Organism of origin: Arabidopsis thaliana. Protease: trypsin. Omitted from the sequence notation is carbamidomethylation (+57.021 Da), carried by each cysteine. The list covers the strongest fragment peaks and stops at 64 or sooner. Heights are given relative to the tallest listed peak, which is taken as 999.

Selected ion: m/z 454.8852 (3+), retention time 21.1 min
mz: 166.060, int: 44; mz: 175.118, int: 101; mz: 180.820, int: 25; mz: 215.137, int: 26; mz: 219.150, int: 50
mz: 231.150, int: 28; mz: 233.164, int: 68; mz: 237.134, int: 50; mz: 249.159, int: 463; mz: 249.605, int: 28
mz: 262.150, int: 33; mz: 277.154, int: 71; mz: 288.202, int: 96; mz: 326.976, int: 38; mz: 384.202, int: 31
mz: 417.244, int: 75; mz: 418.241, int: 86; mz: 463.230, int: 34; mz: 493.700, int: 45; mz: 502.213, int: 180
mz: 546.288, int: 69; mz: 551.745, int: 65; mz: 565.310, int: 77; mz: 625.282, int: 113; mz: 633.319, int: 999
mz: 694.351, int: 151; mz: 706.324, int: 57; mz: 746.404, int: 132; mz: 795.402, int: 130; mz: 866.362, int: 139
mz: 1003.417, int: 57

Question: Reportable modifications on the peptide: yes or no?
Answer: No, nothing to report.

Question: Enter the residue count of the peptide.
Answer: The peptide is 11 residues long.

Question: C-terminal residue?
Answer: Arginine, i.e. R.

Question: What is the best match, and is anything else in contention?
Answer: IFVHCCQGVSR - confident

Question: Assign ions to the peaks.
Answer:
175.118 y1
233.164 a2
262.150 y2
384.202 internal FVH
418.241 y4
493.700 y8-NH3 2+
502.213 y8 2+
551.745 y9 2+
625.282 y10 2+
706.324 y6
866.362 y7
1003.417 y8

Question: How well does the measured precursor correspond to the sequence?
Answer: The m/z calculates to 454.8850, so the error is +0.4 ppm.